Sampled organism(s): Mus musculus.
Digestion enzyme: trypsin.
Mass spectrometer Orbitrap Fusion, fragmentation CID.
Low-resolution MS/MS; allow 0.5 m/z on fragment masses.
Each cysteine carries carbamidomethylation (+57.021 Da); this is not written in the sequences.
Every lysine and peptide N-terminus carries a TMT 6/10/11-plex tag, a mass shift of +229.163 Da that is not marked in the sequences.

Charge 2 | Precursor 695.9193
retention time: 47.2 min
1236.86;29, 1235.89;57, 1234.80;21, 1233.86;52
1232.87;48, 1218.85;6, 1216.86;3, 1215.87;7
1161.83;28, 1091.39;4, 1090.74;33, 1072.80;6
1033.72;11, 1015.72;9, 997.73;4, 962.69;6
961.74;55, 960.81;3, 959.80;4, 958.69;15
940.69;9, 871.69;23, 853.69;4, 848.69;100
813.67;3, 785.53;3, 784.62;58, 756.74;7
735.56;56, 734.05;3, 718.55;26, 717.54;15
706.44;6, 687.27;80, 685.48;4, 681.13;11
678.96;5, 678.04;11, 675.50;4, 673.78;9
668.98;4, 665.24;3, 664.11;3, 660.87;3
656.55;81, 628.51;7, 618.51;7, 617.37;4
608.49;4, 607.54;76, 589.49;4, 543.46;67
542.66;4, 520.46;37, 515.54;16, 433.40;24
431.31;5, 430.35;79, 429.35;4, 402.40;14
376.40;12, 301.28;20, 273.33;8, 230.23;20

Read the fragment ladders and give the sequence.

Given a precursor m/z of 695.9193 and a charge of 2+, the neutral mass equals 1389.824 Da.

With water plus a proton (19.018) as the starting point, the y ladder from the C-terminus reads:
y1 376.40: +357.38 = K(+229.16)
y2 433.40: +57.00 = G
y3 520.46: +87.06 = S
y4 607.54: +87.08 = S
y5 735.56: +128.02 = Q
y6 848.69: +113.13 = L/I
y7 961.74: +113.05 = L/I
y8 1090.74: +129.00 = E
Delta mass, final y ion to intact peptide (MH+): 300.09 = A with the terminal +229.16

The b ladder begins at 1.007 (a proton) and is read from the N-terminus:
b1 301.28: +300.27 = A with the terminal +229.16
b2 430.35: +129.07 = E
b3 543.46: +113.11 = L/I
b4 656.55: +113.09 = L/I
b5 784.62: +128.07 = Q
b6 871.69: +87.07 = S
b7 958.69: +87.00 = S
b8 1015.72: +57.03 = G
(MH+ - H2O) less the final b ion: 357.10 = K(+229.16)

Peptide matched to the spectrum: AEILQSSGK, computed mass 1389.823 Da. These steps cannot tell L from I.

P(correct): 0.99
Peak identities: 273.33 (a1) | 301.28 (b1) | 376.40 (y1) | 402.40 (a2) | 430.35 (b2) | 431.31 (b2 isotope) | 433.40 (y2) | 515.54 (a3) | 520.46 (y3) | 543.46 (b3) | 589.49 (y4-H2O) | 607.54 (y4) | 608.49 (y4 isotope) | 628.51 (a4) | 656.55 (b4) | 687.27 (p-H2O++) | 717.54 (y5-H2O) | 718.55 (y5-NH3) | 735.56 (y5) | 784.62 (b5) | 785.53 (b5 isotope) | 848.69 (y6) | 853.69 (b6-H2O) | 871.69 (b6) | 940.69 (b7-H2O) | 958.69 (b7) | 959.80 (b7 isotope) | 961.74 (y7) | 962.69 (y7 isotope) | 997.73 (b8-H2O) | 1015.72 (b8) | 1072.80 (y8-H2O) | 1090.74 (y8)